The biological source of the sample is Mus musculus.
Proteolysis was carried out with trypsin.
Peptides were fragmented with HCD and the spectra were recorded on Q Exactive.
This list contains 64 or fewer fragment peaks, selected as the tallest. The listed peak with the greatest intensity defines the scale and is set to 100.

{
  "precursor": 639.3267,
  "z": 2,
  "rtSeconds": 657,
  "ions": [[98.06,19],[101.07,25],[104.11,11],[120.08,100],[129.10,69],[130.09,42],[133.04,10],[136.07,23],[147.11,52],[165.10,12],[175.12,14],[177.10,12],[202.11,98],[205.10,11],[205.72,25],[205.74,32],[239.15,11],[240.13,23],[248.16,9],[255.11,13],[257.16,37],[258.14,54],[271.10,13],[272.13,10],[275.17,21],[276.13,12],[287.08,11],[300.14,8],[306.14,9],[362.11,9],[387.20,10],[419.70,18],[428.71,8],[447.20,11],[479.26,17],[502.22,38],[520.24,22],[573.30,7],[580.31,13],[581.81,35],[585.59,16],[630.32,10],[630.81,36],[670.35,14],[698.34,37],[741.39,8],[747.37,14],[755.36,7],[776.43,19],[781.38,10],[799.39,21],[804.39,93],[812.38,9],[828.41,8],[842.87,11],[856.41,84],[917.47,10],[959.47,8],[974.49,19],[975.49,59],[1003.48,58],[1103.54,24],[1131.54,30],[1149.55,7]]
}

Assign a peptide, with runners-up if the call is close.
DRTEPVTGFQK, very strong

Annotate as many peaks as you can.
120.08 is imm(F), 856.41 is b8, 129.10 is y1-H2O, 975.49 is a9, 1003.48 is b9, 258.14 is y2-NH3, 147.11 is y1, 130.09 is y1-NH3, 502.22 is b4, 698.34 is b6, 257.16 is y2-H2O, 630.81 is precursor-NH3²⁺, 581.81 is y10²⁺, 1131.54 is b10, 101.07 is imm(Q), 1103.54 is a10, 275.17 is y2, 799.39 is b7, 776.43 is y7, 419.70 is b8-H2O²⁺, 479.26 is y4, 670.35 is a6, 580.31 is y5, 255.11 is b2-NH3, 276.13 is internal FQ, 177.10 is internal GF-CO, 205.10 is internal GF, 630.32 is precursor-H2O²⁺, 272.13 is b2, 781.38 is b7-H2O, 387.20 is internal RTE, 306.14 is internal TGF, 300.14 is b5²⁺, 428.71 is b8²⁺, 828.41 is a8, 573.30 is y10-NH3²⁺

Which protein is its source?
Lipoamide acyltransferase component of branched-chain alpha-keto acid dehydrogenase complex, mitochondrial (Dbt, P53395), residues 251 to 261.

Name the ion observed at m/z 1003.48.
Ion: b9. m/z: 1003.48. Corresponds to the first 9 residues (DRTEPVTGF), charge 1+.